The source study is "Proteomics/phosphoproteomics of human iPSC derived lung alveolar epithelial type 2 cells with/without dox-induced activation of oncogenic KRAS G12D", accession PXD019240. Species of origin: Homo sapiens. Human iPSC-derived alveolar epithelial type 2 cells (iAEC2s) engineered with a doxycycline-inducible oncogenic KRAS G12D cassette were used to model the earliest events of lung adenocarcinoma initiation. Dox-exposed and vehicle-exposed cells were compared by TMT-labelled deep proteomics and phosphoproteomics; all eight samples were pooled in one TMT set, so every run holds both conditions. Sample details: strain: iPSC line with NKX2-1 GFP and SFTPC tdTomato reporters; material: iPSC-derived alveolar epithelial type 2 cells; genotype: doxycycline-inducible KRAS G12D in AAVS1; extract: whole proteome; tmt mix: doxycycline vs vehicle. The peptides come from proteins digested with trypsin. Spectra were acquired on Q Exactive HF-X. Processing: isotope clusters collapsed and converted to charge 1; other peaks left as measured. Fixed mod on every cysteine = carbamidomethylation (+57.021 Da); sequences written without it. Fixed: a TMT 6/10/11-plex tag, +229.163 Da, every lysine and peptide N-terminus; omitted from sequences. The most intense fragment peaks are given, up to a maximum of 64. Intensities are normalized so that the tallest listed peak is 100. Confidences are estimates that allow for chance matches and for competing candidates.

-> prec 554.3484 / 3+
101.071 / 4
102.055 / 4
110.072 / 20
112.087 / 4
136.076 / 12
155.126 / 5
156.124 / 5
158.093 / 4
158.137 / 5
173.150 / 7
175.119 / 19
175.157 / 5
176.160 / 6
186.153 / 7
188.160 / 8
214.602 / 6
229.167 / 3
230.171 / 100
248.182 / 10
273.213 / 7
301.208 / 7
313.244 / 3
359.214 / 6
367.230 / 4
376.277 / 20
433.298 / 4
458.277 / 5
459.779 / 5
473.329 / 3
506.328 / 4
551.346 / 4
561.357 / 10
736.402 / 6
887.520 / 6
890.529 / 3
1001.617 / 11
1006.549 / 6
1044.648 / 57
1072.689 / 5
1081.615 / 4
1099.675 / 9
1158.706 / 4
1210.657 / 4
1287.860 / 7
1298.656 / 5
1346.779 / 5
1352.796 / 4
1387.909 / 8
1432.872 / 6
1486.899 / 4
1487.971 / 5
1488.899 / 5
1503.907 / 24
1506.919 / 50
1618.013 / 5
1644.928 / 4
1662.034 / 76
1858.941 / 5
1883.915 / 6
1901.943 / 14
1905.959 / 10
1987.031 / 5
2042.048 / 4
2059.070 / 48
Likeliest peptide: GTAKANVGAGK (90%)
Modified residues: only the fixed ones
Chemical formula: C64[13C]12H132N17[15N]3O20
Calculated mass: 1660.0240 Da
Precursor error: -0.4 ppm
Explained intensity: 20%
Backbone bonds with an ion: 4 of 10
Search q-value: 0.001
Organism: Homo sapiens
Order not shown by the fragments: G1-N6, G8-A9
Fragment annotation: 230.171 tag ion | 376.277 y1 | 433.298 y2 | 561.357 y4 | 1001.617 b6